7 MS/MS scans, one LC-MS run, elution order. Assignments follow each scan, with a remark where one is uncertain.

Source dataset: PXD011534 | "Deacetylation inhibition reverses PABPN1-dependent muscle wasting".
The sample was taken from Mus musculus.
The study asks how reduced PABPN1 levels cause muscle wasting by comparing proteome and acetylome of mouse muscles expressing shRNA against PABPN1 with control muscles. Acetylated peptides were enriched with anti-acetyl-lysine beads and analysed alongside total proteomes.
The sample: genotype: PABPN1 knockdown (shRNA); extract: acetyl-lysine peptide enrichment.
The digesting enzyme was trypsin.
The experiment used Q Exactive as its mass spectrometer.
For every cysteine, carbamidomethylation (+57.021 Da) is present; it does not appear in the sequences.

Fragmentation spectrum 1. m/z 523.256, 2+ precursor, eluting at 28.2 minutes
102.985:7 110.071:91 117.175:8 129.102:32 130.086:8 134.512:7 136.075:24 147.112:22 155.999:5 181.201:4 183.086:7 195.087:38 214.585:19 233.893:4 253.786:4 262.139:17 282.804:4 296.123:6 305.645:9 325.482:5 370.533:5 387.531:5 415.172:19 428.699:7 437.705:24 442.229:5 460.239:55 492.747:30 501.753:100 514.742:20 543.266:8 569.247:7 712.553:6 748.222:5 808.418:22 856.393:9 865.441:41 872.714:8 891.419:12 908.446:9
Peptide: HGGYK[+42.0106]PTDK isolated at M+1
Certainty: 80%
Annotated peaks:
147.112	y1
262.139	y2
460.239	y4
195.087	b2
415.172	b4
129.102	y1-H2O
130.086	y1-NH3
442.229	y4-H2O
110.071	imm(H)
136.075	imm(Y)

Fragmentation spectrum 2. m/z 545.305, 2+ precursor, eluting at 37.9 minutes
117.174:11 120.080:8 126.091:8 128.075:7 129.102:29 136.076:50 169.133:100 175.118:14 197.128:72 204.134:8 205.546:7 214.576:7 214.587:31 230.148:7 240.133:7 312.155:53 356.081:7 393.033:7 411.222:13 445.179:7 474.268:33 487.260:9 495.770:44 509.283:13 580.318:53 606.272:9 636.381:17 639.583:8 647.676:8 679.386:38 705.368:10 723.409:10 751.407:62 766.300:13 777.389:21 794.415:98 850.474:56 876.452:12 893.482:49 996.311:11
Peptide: VPVDVAYK[+43.0058]R
Certainty: 90%
Elemental formula: C49H80N14O14 | Protein: Plectin (Plec, Q9QXS1) | Stretches of unproven order: Y7-K8
Annotated peaks:
175.118	y1
509.283	y3
580.318	y4
679.386	y5
794.415	y6
893.482	y7
495.770	y8^2
197.128	b2
411.222	b4
777.389	y6-NH3
876.452	y7-NH3
487.260	y8-NH3^2
169.133	a2
312.155	int(PVD)
136.076	imm(Y)

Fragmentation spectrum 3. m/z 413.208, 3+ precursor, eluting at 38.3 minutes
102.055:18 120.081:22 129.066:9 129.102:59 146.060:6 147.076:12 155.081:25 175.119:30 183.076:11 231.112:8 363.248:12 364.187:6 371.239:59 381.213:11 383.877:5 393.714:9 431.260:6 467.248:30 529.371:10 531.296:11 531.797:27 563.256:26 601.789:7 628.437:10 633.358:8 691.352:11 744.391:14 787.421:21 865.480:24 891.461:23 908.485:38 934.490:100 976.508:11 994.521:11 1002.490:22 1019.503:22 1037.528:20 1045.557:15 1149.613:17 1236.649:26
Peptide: EAEFQK[+43.0058]MRR
Certainty: 85%
Elemental formula: C51H84N18O16S | Stretches of unproven order: E1-A2, K6-R8
Annotated peaks:
175.119	y1
633.358	y4
381.213	y5^2
908.485	y6
1037.528	y7
744.391	y5-NH3
891.461	y6-NH3
183.076	b2-H2O
102.055	a1
120.081	imm(F)

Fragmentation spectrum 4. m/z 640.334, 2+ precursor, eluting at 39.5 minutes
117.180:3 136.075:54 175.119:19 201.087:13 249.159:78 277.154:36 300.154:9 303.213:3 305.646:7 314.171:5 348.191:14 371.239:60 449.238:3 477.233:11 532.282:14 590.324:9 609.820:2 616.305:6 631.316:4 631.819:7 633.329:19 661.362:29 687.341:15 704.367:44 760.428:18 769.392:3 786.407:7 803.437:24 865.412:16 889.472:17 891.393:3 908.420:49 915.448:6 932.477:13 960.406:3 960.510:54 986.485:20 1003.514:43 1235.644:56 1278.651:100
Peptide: YLAEVATGEK[+43.0058]R
Certainty: 70%
Annotated peaks:
175.119	y1
532.282	y4
633.329	y5
704.367	y6
803.437	y7
932.477	y8
1003.514	y9
277.154	b2
348.191	b3
477.233	b4
616.305	y5-NH3
687.341	y6-NH3
786.407	y7-NH3
915.448	y8-NH3
986.485	y9-NH3
249.159	a2
449.238	a4
631.819	p-NH3^2
201.087	int(AE)
300.154	int(AEV)
314.171	int(LAE)
136.075	imm(Y)

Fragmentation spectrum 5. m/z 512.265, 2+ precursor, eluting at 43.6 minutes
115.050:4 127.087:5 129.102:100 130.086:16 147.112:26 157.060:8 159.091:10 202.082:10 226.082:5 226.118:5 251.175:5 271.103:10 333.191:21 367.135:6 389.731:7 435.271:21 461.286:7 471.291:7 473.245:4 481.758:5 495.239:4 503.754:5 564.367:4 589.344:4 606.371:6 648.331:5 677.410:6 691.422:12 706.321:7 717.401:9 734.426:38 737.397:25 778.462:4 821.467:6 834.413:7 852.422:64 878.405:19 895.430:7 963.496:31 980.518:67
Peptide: K[+42.0106]DFEKWK isolated at M+1
Certainty: 90%
Elemental formula: C49H71N11O13 | Protein: Nebulin (Neb, A0A571BF58) | Stretches of unproven order: F3-E4
Annotated peaks:
147.112	y1
333.191	y2
461.286	y3
737.397	y5
852.422	y6
129.102	y1-H2O
130.086	y1-NH3
834.413	y6-H2O
159.091	imm(W)

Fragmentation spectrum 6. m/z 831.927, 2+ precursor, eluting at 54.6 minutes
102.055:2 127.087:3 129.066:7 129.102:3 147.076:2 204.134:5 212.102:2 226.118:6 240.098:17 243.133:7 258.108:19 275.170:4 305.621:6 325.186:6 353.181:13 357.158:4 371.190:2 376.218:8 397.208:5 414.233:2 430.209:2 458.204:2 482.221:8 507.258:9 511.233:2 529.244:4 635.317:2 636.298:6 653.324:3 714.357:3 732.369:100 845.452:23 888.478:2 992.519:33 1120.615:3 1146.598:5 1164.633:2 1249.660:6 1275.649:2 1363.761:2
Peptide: EQIEK[+42.0106]FIPQMTAGK isolated at M+1
Certainty: 99%
Elemental formula: C74H120N18O23S | Protein: Long-chain specific acyl-CoA dehydrogenase, mitochondrial (Acadl, P51174) | Stretches of unproven order: E1-Q2, E4-K5, G13-K14
Annotated peaks:
204.134	y2
275.170	y3
376.218	y4
507.258	y5
635.317	y6
732.369	y7
845.452	y8
992.519	y9
258.108	b2
371.190	b3
129.102	y1-H2O
714.357	y7-H2O
240.098	b2-H2O
353.181	b3-H2O
482.221	b4-H2O
102.055	a1
129.066	int(AG)
226.118	int(PQ)
243.133	int(IE)
357.158	int(PQM)
458.204	int(PQMT)
529.244	int(PQMTA)

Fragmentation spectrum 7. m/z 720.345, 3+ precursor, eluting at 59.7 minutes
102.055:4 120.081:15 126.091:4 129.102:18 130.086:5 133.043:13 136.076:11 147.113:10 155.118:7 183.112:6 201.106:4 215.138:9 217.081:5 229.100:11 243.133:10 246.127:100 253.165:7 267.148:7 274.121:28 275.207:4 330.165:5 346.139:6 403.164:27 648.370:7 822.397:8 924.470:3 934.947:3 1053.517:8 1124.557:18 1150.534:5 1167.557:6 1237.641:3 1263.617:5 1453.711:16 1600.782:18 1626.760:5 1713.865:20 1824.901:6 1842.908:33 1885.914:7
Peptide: no reliable match